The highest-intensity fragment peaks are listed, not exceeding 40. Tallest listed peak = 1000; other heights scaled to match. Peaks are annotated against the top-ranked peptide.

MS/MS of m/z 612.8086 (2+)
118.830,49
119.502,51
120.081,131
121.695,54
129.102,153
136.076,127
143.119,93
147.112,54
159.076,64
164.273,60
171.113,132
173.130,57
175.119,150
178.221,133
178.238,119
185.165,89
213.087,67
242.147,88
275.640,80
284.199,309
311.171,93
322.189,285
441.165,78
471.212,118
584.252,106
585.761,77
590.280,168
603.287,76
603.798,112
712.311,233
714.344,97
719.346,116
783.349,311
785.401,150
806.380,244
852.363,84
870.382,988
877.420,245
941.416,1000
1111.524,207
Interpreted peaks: 175.119 y1 +R, 322.189 y2 +F, 584.252 y4 +M[Oxidation]D, 712.311 y5 +Q, 783.349 y6 +A, 870.382 y7 +S, 941.416 y8 +A, 471.212 y8^2+, 1111.524 y10 +GI, 171.113 b2 +LG, 284.199 b3 +I, 719.346 y6-CH4SO, 806.380 y7-CH4SO, 852.363 y7-H2O, 877.420 y8-CH4SO, 143.119 a2, 603.798 prec-H2O^2+, 159.076 int. AS, 120.081 Imm-F
ID: LGIASAQM[Oxidation]DFR
Confidence: 99%
Monoisotopic mass: 1223.5969 Da; Precursor mass error: +4.7 ppm; Intensity explained: 72%; Cleavages seen: 9 of 10; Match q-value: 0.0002; Residues whose order the peaks leave open: M8-D9

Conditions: The sample was digested using trypsin. Mass spectrometer: Orbitrap Fusion Lumos. Fragmentation method: HCD.